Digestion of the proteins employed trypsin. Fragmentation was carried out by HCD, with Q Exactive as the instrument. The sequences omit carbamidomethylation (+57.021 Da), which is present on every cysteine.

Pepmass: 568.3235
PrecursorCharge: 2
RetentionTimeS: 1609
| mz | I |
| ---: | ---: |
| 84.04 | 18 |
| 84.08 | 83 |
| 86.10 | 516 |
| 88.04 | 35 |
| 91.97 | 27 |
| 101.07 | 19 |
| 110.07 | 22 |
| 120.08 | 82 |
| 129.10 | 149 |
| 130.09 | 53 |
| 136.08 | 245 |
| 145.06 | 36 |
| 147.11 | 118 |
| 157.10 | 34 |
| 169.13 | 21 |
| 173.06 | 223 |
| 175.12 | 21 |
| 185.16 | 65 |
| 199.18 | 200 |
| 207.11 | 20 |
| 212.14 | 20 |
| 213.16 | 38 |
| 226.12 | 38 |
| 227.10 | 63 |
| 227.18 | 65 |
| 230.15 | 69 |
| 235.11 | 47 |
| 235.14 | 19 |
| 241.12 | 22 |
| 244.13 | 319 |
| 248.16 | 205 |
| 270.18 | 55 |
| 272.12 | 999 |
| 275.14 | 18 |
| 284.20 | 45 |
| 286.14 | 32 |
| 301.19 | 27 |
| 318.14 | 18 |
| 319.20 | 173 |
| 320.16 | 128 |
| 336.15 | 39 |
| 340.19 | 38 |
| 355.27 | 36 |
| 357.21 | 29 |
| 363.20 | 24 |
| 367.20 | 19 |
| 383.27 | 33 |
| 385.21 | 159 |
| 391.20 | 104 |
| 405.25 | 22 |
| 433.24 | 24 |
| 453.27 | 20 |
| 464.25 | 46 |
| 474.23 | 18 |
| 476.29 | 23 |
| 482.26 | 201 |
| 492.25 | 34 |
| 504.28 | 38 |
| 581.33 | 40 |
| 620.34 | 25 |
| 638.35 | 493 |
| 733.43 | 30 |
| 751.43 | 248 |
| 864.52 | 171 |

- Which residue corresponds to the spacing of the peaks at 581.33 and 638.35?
  The difference is 57.02, which corresponds to glycine (G), residue mass 57.02.

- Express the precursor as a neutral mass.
  1134.632 Da, calculated as (m/z − 1.00728) × 2.

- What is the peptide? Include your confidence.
  DGVLIGVYATK
Chance of being right: 0.99
Next best: -

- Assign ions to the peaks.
  272.12: b3
86.10: immonium L/I
638.35: y6
244.13: a3
751.43: y7
136.08: immonium Y
173.06: b2
248.16: y2
482.26: y4
199.18: LI-CO internal
319.20: y3
864.52: y8
385.21: b4
129.10: y1-H2O
320.16: GVY internal
147.11: y1
391.20: GVYA internal
84.08: immonium K-NH3
230.15: y2-H2O
185.16: VL-CO internal
227.18: LI internal
270.18: GVL internal
130.09: y1-NH3
235.11: YA internal
464.25: y4-H2O
284.20: LIG internal
581.33: y5
336.15: YAT internal
213.16: VL internal
145.06: a2
88.04: a1
157.10: GV internal
383.27: GVLI internal
733.43: y7-H2O
357.21: a4
301.19: y3-H2O
620.34: y6-H2O
433.24: IGVY internal
207.11: YA-CO internal
367.20: b4-H2O
318.14: YAT-H2O internal

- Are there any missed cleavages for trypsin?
  The peptide contains none.

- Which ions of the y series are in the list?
  y1, y2, y3, y4, y5, y6, y7 and y8.